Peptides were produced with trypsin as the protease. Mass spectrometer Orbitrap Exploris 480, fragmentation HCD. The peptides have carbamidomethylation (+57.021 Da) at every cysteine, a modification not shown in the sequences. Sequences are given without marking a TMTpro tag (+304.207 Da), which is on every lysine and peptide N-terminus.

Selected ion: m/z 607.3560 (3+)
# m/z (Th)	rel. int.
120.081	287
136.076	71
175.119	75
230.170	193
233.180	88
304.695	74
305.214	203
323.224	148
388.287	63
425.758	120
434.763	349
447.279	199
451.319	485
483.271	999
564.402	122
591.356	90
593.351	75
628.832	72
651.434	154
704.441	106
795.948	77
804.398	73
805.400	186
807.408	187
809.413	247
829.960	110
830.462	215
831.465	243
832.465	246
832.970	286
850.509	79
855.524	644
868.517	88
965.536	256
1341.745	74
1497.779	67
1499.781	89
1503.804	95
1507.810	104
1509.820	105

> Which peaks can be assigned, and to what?
120.081 F immonium, 304.695 b2²⁺, 305.214 tag ion, 425.758 b4²⁺, 451.319 y1, 483.271 b5²⁺, 564.402 y2, 591.356 b2-NH3, 628.832 b8²⁺, 651.434 y3, 704.441 b3-NH3, 850.509 b4, 855.524 y5, 965.536 b5

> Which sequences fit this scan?
FRIEDGFSLK, 0.99